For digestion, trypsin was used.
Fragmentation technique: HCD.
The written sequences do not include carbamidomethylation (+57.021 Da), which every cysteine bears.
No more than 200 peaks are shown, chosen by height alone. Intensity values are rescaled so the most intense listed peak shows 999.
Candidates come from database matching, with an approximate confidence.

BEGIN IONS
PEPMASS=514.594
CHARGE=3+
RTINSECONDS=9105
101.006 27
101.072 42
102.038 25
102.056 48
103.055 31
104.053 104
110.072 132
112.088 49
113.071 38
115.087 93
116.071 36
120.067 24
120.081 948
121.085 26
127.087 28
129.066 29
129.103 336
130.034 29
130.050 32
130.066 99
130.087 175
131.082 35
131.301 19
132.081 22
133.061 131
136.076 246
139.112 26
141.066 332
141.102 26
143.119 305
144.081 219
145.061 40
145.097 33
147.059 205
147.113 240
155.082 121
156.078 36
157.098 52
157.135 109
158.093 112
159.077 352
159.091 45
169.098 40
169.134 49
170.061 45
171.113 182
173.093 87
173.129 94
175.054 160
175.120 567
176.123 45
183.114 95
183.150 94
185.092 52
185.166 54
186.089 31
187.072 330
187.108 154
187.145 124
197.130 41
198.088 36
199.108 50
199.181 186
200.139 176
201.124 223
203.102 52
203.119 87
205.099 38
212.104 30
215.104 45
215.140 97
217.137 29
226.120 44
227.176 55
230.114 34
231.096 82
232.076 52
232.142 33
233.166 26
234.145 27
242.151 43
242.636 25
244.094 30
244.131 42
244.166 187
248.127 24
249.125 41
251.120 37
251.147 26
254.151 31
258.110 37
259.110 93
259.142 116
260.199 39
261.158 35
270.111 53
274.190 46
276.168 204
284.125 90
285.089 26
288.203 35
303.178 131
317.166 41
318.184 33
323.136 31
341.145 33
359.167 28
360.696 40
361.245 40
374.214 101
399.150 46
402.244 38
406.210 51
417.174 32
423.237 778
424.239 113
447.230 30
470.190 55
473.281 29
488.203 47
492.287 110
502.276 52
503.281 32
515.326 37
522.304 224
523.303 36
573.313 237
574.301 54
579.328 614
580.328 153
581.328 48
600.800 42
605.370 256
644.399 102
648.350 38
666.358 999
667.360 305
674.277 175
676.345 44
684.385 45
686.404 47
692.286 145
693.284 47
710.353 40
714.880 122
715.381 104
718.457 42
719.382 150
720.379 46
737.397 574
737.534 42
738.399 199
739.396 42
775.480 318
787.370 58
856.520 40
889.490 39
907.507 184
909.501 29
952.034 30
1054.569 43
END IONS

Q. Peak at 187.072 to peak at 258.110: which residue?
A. The distance between the peaks is 71.038, which fits the residue mass of alanine (A), 71.037.

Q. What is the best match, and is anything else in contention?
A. {"AN(+0.98)ATEFGLASGVFTR": 0.99}

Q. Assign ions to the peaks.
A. 666.358 [y6], 120.081 [F immonium], 423.237 [y3], 579.328 [y5], 737.397 [y7], 175.120 [y1], 159.077 [a2], 129.103 [int. GV-CO], 187.072 [b2], 667.360 [y6 M+1], 143.119 [int. GL-CO], 522.304 [y4], 276.168 [y2], 738.399 [y7 M+1], 907.507 [y9], 171.113 [int. GL], 674.277 [b7-H2O], 580.328 [y5 M+1], 719.382 [y7-H2O], 692.286 [b7], 155.082 [int. AT-H2O], 259.142 [y2-NH3], 424.239 [y3 M+1], 158.093 [y1-NH3], 203.119 [y3-H2O²⁺], 173.093 [int. AT], 231.096 [int. TE], 787.370 [b8-H2O], 470.190 [b5-H2O], 203.102 [int. TE-CO], 157.098 [int. GV], 406.210 [y3-NH3], 112.088 [R-NH3 immonium], 102.056 [E immonium], 581.328 [y5 M+2], 488.203 [b5], 693.284 [b7 M+1], 720.379 [y7-H2O M+1], 176.123 [y1 M+1], 226.120 [int. SGV-H2O], 1054.569 [y10], 242.151 [int. GLA], 244.131 [int. SGV], 739.396 [y7 M+2], 249.125 [int. FT], 145.061 [int. SG], 889.490 [y9-H2O], 648.350 [y6-H2O], 205.099 [int. FG], 258.110 [b3], 523.303 [y4 M+1], 230.114 [a3], 145.097 [int. AT-CO], 318.184 [int. FGL], 341.145 [b4-H2O], 121.085 [F immonium M+1]

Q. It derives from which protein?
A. Cytosolic 10-formyltetrahydrofolate dehydrogenase (ALDH1L1, O75891), residues 827 to 841.

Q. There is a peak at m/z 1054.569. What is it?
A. For m/z 1054.569, the assignment is y10: the last 10 residues (FGLASGVFTR), charge 1+.